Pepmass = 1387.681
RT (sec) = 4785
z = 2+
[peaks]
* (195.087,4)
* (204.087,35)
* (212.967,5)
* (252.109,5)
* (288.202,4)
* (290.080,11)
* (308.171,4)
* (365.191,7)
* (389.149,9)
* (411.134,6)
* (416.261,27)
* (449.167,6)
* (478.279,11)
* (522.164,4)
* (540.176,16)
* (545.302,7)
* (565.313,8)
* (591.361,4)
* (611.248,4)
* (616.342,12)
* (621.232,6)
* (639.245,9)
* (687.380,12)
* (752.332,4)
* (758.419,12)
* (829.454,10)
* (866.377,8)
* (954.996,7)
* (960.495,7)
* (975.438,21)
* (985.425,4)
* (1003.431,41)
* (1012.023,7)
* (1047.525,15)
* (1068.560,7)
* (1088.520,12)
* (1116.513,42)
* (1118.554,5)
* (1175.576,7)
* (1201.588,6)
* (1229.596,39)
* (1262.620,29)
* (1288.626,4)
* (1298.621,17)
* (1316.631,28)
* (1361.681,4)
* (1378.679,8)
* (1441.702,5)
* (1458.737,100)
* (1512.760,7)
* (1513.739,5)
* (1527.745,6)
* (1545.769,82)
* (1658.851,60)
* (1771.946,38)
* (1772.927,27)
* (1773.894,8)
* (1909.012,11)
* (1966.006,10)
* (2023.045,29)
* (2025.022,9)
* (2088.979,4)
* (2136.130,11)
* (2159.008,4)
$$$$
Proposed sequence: SYC[+57.0215]EVLGGHLLSPVSQSMAAAAEGALR
ID confidence: 0.99
Formula: C118H192N34O39S2; Theoretical neutral mass: 2773.3527 Da; Intensity explained: 86%; Cleavages seen: 22 of 26; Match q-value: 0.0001; Order not fixed by the main ion series: S1-C3, G24-A25, L26-R27
Assignments: 195.09 -> int GH | 252.11 -> int GGH | 288.20 -> y2 | 290.08 -> int C[+57.0215]E | 308.17 -> int GHL | 365.19 -> int LGGH | 389.15 -> int C[+57.0215]EV | 411.13 -> b3 | 416.26 -> y4 | 522.16 -> b4-H2O | 540.18 -> b4 | 545.30 -> y5 | 611.25 -> a5 | 616.34 -> y6 | 621.23 -> b5-H2O | 639.25 -> b5 | 687.38 -> y7 | 752.33 -> b6 | 758.42 -> y8 | 829.45 -> y9 | 866.38 -> b8 | 955.00 -> y19++ | 960.50 -> y10 | 975.44 -> a9 | 985.43 -> b9-H2O | 1003.43 -> b9 | 1012.02 -> y21++ | 1047.53 -> y11 | 1068.56 -> y22++ | 1088.52 -> a10 | 1116.51 -> b10 | 1175.58 -> y12 | 1229.60 -> b11 | 1262.62 -> y13 | 1298.62 -> b12-H2O | 1316.63 -> b12 | 1361.68 -> y14 | 1378.68 -> p-H2O++ | 1441.70 -> y15-NH3 | 1458.74 -> y15 | 1512.76 -> b14 | 1527.75 -> y16-H2O | 1545.77 -> y16 | 1658.85 -> y17 | 1771.95 -> y18 | 1909.01 -> y19 | 1966.01 -> y20 | 2023.05 -> y21 | 2136.13 -> y22 | 2159.01 -> b21

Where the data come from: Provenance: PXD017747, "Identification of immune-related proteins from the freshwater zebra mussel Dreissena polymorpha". The sample was obtained from Dreissena polymorpha. Enzyme used for proteolysis: trypsin. Instrument used: Q Exactive HF.